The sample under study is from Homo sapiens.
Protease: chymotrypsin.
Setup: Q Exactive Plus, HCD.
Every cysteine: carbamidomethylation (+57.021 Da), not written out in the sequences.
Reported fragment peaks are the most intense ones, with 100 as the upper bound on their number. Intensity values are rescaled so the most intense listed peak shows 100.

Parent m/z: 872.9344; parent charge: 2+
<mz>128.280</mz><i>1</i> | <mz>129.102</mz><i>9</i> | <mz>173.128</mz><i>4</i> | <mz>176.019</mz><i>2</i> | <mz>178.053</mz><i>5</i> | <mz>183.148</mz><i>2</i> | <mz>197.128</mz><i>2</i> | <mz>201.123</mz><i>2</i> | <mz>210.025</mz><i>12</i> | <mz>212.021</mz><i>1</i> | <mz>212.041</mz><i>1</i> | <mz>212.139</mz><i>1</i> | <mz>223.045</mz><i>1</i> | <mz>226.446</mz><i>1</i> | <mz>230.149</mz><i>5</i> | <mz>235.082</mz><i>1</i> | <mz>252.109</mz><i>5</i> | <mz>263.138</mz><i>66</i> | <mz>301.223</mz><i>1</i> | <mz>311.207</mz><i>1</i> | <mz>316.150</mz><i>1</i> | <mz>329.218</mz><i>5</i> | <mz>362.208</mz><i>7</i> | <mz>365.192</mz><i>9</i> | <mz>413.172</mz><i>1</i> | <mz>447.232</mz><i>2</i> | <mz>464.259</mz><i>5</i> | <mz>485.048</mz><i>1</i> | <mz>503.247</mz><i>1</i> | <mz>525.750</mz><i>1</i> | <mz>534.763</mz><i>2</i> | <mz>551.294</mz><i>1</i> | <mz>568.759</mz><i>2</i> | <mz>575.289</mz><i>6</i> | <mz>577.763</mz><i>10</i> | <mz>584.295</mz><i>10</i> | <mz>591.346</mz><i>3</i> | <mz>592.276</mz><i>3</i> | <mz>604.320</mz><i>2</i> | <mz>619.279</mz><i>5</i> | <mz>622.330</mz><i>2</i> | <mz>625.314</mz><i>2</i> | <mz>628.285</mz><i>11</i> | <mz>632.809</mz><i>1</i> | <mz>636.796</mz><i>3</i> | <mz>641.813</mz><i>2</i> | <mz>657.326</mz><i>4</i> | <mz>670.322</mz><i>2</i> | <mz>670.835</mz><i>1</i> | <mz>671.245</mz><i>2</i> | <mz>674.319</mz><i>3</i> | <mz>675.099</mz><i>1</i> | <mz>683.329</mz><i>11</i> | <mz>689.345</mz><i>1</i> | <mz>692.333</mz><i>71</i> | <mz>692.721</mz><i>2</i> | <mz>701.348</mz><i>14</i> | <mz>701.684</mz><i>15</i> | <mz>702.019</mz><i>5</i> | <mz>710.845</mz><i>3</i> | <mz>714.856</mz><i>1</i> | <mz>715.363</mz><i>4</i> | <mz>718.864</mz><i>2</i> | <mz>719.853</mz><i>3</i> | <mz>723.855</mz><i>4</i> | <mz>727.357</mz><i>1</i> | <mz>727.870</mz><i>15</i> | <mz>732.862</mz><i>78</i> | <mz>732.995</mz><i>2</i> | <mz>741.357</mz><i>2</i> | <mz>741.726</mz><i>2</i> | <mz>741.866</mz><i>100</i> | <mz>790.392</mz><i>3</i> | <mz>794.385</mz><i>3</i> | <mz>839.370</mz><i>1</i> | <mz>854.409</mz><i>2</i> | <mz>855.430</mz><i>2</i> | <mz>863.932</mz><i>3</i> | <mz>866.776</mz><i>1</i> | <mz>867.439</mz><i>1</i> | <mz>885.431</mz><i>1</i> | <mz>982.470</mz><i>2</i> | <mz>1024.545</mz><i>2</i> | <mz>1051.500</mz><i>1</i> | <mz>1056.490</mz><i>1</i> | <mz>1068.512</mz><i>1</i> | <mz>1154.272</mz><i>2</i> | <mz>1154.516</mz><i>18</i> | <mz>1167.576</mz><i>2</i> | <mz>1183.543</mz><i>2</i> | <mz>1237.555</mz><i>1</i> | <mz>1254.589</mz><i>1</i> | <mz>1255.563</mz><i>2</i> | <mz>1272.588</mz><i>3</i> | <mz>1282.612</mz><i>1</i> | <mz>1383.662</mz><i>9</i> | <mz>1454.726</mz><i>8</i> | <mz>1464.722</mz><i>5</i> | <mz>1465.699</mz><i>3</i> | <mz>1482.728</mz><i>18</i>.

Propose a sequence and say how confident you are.
TVDGQRHSTGDTKVPF [almost certain]

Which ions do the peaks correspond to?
{"a2": 173.128, "internal-VP": 197.128, "b2": 201.123, "internal-TK-H2O": 212.139, "internal-TK": 230.149, "y2": 263.138, "internal-TKV-H2O": 311.207, "b3": 316.150, "internal-TKV": 329.218, "y3": 362.208, "b11-H2O^2": 568.759, "b11^2": 577.763, "y5": 591.346, "b12-H2O^2": 619.279, "b12^2": 628.285, "b6": 657.326, "b13-H2O^2": 683.329, "y6-NH3": 689.345, "b13^2": 692.333, "y13^2": 715.363, "b14-H2O^2": 732.862, "b14^2": 741.866, "b15^2": 790.392, "b7": 794.385, "p-H2O^2": 863.932, "b9": 982.470, "b11": 1154.516, "b12-H2O": 1237.555, "b12": 1255.563, "b13": 1383.662, "a14": 1454.726, "b14-H2O": 1464.722, "b14-NH3": 1465.699, "b14": 1482.728}

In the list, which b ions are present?
b2, b3, b6, b7, b9, b11, b12, b13, b14 and b15.

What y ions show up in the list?
y2, y3, y5 and y13.

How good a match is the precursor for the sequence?
The calculated m/z equals 872.9343; accordingly, the error equals +0.1 ppm.